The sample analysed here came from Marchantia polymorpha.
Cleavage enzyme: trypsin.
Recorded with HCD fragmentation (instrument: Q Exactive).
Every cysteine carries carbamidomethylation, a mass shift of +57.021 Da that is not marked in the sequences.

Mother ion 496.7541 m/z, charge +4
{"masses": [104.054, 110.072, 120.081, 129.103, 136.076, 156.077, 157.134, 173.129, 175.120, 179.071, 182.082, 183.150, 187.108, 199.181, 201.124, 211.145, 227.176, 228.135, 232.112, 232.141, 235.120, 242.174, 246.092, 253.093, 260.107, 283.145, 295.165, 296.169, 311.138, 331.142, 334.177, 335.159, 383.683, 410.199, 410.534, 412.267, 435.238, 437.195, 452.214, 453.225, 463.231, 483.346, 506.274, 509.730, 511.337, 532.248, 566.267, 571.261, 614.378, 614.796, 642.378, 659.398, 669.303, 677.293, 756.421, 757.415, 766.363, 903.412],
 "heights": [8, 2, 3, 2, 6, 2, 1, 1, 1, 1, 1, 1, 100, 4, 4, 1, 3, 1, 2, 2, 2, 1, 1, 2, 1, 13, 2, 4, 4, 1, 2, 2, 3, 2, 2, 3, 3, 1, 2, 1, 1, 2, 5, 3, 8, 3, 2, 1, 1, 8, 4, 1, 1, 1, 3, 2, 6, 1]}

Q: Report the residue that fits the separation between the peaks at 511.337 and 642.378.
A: Gap of 131.041 observed, consistent with residue mass 131.040 for methionine (M).

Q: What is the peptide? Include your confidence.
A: VRGVVMNPIDHPHGGGEGR
Confidence: confident
Next best: n/a

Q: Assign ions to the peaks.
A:
imm. M 104.054
y12++ 614.796
b5+ 511.337
y8+ 766.363
b3-NH3+ 296.169
b6+ 642.378
y6+ 532.248
b7+ 756.421
b4+ 412.267
y10++ 509.730
y8++ 383.683
y12+++ iso1 410.534
imm. H 110.072
y9++ 452.214
y12+++ 410.199
y2+ 232.141
y7++ 335.159
y11++ 566.267
y7+ 669.303
a6+ 614.378
internal PIDH 463.231
y1+ 175.120
y9+ 903.412

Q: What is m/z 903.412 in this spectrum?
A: Identity of m/z 903.412: y9+ - the last 9 residues (HPHGGGEGR), charge 1+.